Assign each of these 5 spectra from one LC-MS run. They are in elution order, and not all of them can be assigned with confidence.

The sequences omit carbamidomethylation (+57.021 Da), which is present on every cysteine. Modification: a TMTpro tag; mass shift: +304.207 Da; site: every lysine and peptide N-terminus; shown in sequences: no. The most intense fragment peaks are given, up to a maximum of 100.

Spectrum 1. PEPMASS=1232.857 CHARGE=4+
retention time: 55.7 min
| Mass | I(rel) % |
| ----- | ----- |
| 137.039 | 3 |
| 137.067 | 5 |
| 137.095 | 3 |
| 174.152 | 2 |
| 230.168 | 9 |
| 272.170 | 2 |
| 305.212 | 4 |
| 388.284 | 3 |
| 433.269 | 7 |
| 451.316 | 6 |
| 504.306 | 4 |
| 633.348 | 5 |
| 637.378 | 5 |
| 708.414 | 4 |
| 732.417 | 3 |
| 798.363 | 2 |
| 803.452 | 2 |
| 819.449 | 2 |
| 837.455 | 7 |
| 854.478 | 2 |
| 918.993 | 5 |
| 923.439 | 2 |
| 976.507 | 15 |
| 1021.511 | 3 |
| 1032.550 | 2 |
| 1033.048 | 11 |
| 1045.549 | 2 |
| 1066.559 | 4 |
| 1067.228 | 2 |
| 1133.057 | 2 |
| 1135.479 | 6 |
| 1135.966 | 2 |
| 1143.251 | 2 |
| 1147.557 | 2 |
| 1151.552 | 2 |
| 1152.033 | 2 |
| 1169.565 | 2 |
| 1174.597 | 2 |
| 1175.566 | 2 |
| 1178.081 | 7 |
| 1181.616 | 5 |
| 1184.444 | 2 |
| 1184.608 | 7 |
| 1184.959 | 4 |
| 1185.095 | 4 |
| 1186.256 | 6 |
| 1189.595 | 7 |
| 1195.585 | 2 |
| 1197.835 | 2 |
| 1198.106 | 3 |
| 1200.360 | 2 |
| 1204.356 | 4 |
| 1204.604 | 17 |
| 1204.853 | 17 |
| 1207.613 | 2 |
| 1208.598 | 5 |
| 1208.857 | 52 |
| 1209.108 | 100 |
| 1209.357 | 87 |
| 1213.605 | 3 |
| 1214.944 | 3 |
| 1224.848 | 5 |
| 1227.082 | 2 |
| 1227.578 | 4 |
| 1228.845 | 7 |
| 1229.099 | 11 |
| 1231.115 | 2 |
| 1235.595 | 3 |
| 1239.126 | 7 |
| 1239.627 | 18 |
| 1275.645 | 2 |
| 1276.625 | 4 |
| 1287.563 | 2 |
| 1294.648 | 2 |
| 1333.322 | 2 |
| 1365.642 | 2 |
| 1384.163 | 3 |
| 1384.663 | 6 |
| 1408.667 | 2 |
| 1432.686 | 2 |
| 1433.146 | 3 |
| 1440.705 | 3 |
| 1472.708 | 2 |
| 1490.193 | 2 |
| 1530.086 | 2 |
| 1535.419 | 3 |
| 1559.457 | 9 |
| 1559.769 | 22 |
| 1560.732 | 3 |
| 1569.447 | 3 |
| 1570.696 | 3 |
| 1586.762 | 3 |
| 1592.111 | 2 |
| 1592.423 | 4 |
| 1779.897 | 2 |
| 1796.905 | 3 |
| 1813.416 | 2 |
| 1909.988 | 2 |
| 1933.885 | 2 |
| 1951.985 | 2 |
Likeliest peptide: QAEVANQETKEDLPAENGETKTEESPAS[Phospho]DEAGEK
P(correct): 0.65
Alternatives: QAEVANQETKEDLPAENGETKTEES[Phospho]PASDEAGEK (confidence 0.30)
Protein's organism: Homo sapiens
Observed mass: 4927.399 Da
Peaks accounted for (top candidate): y1 = 451.316, y3 = 637.378, y4 = 708.414, y5 = 837.455, y9 = 1287.563, y17(2+) = 1227.082, b1 = 433.269, b2 = 504.306, b3 = 633.348, b4 = 732.417, b5 = 803.452, b7 = 1045.549, b8 = 1174.597, b9 = 1275.645, b10(2+) = 854.478, b11(2+) = 918.993, b12 = 1951.985, b12(2+) = 976.507, b13(2+) = 1033.048, b16(2+) = 1181.616, y5-18 = 819.449, y7-98 = 1021.511, y9-98 = 1189.595, y10-98 = 1276.625, y17-98(2+) = 1178.081, y27-17(2+) = 1933.885, intact tag = 305.212, y17(2+) 13C = 1227.578

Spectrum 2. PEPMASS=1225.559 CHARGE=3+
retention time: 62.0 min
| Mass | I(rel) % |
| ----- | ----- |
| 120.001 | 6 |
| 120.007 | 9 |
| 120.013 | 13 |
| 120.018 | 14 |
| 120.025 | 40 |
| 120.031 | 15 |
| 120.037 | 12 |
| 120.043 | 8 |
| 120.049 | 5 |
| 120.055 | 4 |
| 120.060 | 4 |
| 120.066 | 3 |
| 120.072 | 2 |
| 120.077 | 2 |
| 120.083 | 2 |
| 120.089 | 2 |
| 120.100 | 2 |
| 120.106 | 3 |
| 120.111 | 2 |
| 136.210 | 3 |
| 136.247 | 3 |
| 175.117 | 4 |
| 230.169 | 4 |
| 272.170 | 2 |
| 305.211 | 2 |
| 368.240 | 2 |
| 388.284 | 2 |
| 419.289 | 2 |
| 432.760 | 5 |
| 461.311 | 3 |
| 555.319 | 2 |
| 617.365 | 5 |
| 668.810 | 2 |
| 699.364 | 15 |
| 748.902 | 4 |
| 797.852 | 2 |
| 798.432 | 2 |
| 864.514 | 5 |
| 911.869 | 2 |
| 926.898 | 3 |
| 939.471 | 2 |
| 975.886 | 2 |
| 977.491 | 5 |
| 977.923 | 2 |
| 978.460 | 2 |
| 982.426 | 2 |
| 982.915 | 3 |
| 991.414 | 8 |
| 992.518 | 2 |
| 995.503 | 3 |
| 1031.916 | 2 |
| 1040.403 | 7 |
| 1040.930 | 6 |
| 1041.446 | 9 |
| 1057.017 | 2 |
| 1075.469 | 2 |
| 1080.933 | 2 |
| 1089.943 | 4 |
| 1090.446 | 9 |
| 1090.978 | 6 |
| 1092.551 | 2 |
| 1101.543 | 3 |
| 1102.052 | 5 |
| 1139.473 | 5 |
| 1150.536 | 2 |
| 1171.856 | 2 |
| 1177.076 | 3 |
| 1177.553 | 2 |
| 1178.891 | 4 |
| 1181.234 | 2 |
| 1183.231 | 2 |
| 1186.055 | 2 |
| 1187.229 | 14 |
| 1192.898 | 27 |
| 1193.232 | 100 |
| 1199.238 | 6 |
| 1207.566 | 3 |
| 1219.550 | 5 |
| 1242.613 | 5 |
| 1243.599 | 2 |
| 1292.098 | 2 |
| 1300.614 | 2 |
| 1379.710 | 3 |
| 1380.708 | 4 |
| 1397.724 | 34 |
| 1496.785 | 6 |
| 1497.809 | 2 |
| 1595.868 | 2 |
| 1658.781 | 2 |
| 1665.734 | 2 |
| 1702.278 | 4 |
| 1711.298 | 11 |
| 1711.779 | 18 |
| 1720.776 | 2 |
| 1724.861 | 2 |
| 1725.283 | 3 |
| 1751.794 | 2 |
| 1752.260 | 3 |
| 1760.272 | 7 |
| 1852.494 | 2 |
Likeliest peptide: RSS[Phospho]TSGDTEEEEEEEVVPFSSDEQKR
P(correct): 0.45
Alternatives: RS[Phospho]STSGDTEEEEEEEVVPFSSDEQKR (confidence 0.35); RSSTS[Phospho]GDTEEEEEEEVVPFSSDEQKR (confidence 0.10); RSST[Phospho]SGDTEEEEEEEVVPFSSDEQKR (confidence 0.05)
Protein's organism: Homo sapiens
Observed mass: 3673.655 Da
Peaks accounted for (top candidate): y1 = 175.117, y3(2+) = 368.240, y4 = 864.514, y4(2+) = 432.760, y9 = 1397.724, y9(2+) = 699.364, y10 = 1496.785, y10(2+) = 748.902, y11 = 1595.868, y11(2+) = 798.432, b1 = 461.311, b7 = 1075.469, b14(2+) = 975.886, b15(2+) = 1040.403, b16(2+) = 1089.943, b17(2+) = 1139.473, y9-18 = 1379.710, y9-17 = 1380.708, y19-17(2+) = 1292.098, b3-98 = 617.365, b7-98 = 977.491, b9-98 = 1207.566, b10-98(2+) = 668.810, b12-98(2+) = 797.852, b14-98(2+) = 926.898, b15-98(2+) = 991.414, b16-18(2+) = 1080.933, p-98(3+) = 1192.898, p-18(3+) = 1219.550, immonium F = 120.077, intact tag = 305.211, b16(2+) 13C = 1090.446, p-98(3+) 13C = 1193.232

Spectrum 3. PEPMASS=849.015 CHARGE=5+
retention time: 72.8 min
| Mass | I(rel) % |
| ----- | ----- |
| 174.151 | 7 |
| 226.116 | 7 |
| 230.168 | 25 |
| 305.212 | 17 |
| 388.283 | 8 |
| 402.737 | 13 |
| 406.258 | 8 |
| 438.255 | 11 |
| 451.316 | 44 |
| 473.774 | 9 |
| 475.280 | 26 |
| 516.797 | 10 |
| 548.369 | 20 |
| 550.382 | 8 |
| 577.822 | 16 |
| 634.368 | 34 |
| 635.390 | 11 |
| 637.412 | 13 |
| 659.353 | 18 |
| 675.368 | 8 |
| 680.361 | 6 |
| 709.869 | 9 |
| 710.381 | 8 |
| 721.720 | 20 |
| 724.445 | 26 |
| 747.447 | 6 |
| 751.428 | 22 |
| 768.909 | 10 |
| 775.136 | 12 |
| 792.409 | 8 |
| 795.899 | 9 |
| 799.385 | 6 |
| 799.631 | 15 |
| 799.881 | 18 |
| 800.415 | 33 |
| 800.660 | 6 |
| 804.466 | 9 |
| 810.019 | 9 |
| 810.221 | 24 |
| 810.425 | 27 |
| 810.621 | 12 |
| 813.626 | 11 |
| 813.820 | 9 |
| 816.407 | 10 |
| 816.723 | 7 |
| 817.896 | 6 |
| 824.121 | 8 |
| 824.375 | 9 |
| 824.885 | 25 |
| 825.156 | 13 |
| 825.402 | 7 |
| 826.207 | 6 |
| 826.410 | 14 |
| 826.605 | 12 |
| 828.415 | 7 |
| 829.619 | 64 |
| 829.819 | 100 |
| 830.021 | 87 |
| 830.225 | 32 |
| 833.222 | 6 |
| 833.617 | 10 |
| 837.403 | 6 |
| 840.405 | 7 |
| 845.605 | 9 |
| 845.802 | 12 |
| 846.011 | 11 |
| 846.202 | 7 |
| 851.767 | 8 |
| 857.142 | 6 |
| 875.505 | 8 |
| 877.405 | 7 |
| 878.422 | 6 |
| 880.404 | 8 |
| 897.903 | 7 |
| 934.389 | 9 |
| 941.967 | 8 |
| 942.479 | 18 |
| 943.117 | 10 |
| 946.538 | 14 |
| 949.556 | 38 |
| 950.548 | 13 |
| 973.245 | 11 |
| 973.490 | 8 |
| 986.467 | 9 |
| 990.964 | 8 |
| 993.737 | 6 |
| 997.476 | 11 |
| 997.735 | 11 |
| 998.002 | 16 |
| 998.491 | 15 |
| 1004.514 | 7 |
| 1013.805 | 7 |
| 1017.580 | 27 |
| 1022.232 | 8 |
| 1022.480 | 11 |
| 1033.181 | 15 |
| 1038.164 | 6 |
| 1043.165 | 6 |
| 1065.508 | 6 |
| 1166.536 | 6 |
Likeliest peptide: TIDLGAAAHYTGDKAS[Phospho]PDQNASTHT[Phospho]PQSSVK
P(correct): 0.55
Alternatives: TIDLGAAAHYTGDKAS[Phospho]PDQNAS[Phospho]THTPQSSVK (confidence 0.25); TIDLGAAAHYTGDKAS[Phospho]PDQNAST[Phospho]HTPQSSVK (confidence 0.10)
Protein's organism: Homo sapiens
Observed mass: 4240.039 Da
Peaks accounted for (top candidate): y1 = 451.316, y2 = 550.382, y3 = 637.412, y4 = 724.445, y6 = 949.556, y6(2+) = 475.280, y15(2+) = 990.964, b1 = 406.258, b3 = 634.368, b4 = 747.447, b5 = 804.466, b6 = 875.505, b7 = 946.538, b8 = 1017.580, b9(2+) = 577.822, b10(2+) = 659.353, b11(2+) = 709.869, b13(2+) = 795.899, y7-98(2+) = 516.797, y15-98(2+) = 941.967, p-17(5+) = 845.605, intact tag = 305.212, p-17(5+) 13C = 845.802

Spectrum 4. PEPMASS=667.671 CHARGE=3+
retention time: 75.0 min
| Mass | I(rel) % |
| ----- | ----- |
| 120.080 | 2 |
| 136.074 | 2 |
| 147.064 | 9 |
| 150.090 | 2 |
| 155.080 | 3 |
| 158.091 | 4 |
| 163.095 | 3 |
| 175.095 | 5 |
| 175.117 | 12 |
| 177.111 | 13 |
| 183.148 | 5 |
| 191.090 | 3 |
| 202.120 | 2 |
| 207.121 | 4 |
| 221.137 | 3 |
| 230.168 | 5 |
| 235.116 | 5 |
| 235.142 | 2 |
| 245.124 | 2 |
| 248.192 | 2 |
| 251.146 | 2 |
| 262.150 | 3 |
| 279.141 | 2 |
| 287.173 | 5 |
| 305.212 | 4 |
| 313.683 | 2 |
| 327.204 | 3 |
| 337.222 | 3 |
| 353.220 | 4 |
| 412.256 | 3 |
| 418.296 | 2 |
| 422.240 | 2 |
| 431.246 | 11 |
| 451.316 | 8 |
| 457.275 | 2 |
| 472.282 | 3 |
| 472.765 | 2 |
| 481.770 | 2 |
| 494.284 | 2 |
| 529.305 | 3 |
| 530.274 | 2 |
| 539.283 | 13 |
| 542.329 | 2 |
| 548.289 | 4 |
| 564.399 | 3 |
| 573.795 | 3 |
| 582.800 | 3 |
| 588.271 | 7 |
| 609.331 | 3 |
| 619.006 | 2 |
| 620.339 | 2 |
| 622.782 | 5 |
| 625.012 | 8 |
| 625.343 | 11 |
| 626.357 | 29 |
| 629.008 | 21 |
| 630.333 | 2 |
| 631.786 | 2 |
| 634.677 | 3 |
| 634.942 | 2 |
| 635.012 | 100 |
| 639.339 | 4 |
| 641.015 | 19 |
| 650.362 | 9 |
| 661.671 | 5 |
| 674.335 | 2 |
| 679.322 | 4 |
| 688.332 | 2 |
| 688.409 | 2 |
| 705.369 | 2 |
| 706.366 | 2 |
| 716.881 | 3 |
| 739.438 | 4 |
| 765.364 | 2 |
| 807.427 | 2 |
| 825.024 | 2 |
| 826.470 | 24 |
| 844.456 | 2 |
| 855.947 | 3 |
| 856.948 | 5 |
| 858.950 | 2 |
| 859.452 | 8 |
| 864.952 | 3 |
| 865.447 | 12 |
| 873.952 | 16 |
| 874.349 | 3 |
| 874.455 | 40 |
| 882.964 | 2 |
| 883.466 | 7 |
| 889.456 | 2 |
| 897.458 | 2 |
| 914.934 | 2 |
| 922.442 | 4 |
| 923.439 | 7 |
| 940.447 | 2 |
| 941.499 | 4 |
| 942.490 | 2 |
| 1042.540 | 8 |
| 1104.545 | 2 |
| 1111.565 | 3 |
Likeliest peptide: LMRSS[Phospho]TDSLPGPISR
P(correct): 0.70
Alternatives: LMRS[Phospho]STDSLPGPISR (confidence 0.25)
Observed mass: 1999.991 Da
Peaks accounted for (top candidate): y1 = 175.117, y2 = 262.150, y4 = 472.282, y5 = 529.305, y6 = 626.357, y6(2+) = 313.683, y7 = 739.438, y8 = 826.470, y9 = 941.499, y10 = 1042.540, b1 = 418.296, b3(2+) = 353.220, b7(2+) = 588.271, b8(2+) = 631.786, b9(2+) = 688.332, b11(2+) = 765.364, y1-17 = 158.091, y2-17 = 245.124, y6-17 = 609.331, y11-98 = 1111.565, b3-17 = 688.409, b5-98(2+) = 431.246, b6-98(2+) = 481.770, b7-98(2+) = 539.283, b8-98(2+) = 582.800, b8-18(2+) = 622.782, b9-98(2+) = 639.339, b9-18(2+) = 679.322, b14-98(2+) = 864.952, p-98(3+) = 635.012, p-18(3+) = 661.671, internal PG = 155.080, intact tag = 305.212

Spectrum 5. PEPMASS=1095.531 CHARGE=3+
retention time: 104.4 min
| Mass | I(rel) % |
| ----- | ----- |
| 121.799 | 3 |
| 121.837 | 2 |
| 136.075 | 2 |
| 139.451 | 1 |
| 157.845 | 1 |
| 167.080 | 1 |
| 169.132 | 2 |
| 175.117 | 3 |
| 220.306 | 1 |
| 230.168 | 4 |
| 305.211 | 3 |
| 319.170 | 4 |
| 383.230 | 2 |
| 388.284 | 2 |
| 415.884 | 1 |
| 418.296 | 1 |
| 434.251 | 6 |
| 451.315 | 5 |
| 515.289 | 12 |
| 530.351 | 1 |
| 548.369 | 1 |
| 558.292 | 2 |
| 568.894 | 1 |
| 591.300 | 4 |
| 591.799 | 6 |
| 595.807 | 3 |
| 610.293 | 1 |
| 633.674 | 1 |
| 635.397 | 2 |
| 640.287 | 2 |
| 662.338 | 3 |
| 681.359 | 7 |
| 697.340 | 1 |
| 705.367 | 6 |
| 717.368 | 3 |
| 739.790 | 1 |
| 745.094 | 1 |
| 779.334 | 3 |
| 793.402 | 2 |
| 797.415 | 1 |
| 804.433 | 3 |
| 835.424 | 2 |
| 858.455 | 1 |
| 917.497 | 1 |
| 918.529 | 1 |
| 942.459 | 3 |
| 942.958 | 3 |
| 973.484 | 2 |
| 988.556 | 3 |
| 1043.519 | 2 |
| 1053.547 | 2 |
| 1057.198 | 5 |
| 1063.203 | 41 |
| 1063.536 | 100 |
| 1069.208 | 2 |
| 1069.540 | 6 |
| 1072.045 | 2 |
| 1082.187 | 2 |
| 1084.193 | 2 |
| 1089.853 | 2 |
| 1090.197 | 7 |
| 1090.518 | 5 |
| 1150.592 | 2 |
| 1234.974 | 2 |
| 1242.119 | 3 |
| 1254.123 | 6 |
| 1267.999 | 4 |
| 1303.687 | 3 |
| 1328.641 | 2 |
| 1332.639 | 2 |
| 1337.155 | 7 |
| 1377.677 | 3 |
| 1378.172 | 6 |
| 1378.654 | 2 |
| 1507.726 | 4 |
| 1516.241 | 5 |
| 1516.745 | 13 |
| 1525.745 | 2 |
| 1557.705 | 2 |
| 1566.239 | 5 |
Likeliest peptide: EVGDVIALSDITSSGAADRSQEPS[Phospho]PVGSR
P(correct): 0.90
Molecular formula: C127[13C]7H224N37[15N]2O54P
Protein's organism: Homo sapiens
Observed mass: 3283.571 Da
Peaks accounted for: y1 = 175.117, y3 = 319.170, y5 = 515.289, y7 = 779.334, y11(2+) = 640.287, b1 = 434.251, b4 = 705.367, b5 = 804.433, b7 = 988.556, b10 = 1303.687, y7-98 = 681.359, y11-98(2+) = 591.300, y19-98(2+) = 942.459, p-17(3+) = 1089.853, intact tag = 305.211, y11-98(2+) 13C = 591.799, y19-98(2+) 13C = 942.958, p-17(3+) 13C = 1090.197

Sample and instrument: Organisms in this study: Homo sapiens and Bos taurus. The peptides result from digestion with trypsin. Mass spectrometer: Orbitrap Ascend. Fragmentation method: HCD.